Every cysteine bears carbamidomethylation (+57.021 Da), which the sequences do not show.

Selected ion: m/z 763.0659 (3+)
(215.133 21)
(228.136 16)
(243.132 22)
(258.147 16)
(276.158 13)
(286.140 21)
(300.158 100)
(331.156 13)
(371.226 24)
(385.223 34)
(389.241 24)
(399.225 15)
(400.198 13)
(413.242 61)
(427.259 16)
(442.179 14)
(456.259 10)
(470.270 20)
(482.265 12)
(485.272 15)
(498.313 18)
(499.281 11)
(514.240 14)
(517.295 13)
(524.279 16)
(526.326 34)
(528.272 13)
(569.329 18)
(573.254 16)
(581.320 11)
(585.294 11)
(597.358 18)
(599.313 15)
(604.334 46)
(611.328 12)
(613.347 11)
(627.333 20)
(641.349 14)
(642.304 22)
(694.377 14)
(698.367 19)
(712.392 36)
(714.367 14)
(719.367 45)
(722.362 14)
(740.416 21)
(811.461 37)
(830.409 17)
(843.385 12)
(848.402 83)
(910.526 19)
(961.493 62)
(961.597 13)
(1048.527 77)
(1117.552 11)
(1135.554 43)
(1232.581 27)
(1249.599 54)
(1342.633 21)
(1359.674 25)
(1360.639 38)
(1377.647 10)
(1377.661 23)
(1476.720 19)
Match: AVEILADVVQNSSLEDSQIEK - 0.99
Modified residues: none
Monoisotopic mass: 2286.1591 Da
Precursor error: +7.3 ppm
Matched intensity: 65%
Cleavages seen: 17 of 20
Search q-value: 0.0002
Order not shown by the fragments: A1-E3, E20-K21
Identified fragments: y2 276.158, y3 389.241, y4 517.295, y5 604.334, y6 719.367, y7 848.402, y8 961.493, y9 1048.527, y10 1135.554, y11 1249.599, y12 1377.647, y13 1476.720, b3 300.158, b4 413.242, b5 526.326, b6 597.358, b7 712.392, b8 811.461, b9 910.526, y2-H2O 258.147, y3-H2O 371.226, y4-H2O 499.281, y7-H2O 830.409, y10-H2O 1117.552, y11-NH3 1232.581, y12-NH3 1360.639, b7-H2O 694.377, int VQ 228.136, int ADV 286.140, int LADV 399.225, int EILA 427.259

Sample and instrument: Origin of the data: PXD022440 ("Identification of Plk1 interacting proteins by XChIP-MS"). Source species: Xenopus laevis. Sample details: material: chromatin immunoprecipitate from sperm nuclei replicated in egg extract; extract: formaldehyde cross-linked chromatin immunoprecipitation, in-gel tryptic digest. Digestion protease: trypsin. Instrument for these spectra: TripleTOF 4600.